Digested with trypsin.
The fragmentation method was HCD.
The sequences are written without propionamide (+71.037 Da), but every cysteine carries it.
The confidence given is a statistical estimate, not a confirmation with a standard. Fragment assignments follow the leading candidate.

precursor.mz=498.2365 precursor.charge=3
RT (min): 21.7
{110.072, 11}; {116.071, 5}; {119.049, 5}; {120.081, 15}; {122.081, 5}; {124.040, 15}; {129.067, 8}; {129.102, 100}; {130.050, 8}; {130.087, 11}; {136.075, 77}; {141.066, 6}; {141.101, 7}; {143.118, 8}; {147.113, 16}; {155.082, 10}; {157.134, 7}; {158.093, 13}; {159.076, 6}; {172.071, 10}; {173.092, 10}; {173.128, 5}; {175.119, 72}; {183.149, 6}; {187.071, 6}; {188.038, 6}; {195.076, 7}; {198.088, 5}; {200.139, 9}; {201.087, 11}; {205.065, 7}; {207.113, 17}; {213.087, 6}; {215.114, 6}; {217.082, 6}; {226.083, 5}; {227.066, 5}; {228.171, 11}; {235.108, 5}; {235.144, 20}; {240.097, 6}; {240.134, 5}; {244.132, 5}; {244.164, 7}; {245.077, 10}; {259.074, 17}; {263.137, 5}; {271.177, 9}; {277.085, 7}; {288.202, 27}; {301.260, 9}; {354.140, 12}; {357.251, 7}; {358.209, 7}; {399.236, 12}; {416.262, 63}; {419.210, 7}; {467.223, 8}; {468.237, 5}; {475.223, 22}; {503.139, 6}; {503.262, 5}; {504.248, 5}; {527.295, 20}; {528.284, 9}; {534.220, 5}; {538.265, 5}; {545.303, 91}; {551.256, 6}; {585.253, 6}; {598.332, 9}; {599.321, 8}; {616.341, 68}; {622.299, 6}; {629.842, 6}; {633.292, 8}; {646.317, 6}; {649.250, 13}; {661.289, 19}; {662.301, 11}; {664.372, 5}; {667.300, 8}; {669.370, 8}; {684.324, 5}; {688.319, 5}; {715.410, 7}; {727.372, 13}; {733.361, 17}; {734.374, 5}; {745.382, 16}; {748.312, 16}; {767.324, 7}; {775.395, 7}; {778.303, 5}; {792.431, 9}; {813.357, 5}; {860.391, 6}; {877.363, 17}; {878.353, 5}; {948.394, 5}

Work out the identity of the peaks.
175.119: y1+ +R | 288.202: y2+ +L | 416.262: y3+ +Q | 545.303: y4+ +E | 616.341: y5+ +A | 745.382: y6+ +E | 228.171: b2+ +VK | 504.248: b4+ +EM[+15.9949] | 633.292: b5+ +E | 748.312: b6+ +D | 877.363: b7+ +E | 948.394: b8+ +A | 158.093: y1-NH3+ | 271.177: y2-NH3+ | 399.236: y3-NH3+ | 527.295: y4-H2O+ | 598.332: y5-H2O+ | 727.372: y6-H2O+ | 684.324: b6-CH4SO+ | 813.357: b7-CH4SO+ | 534.220: internal KEM[+15.9949]E

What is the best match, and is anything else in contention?
- VKEM[+15.9949]EDEAEQLR, 0.95

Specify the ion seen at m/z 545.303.
m/z 545.303 = y4+; the last 4 residues (EQLR), charge 1+.

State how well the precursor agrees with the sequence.
Theoretical m/z 498.2365; mass error +0.1 ppm.

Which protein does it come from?
RRM domain-containing protein (PANT1444_LOCUS18701, A0A7S0ND95, Phaeocystis antarctica), residues 35 to 46.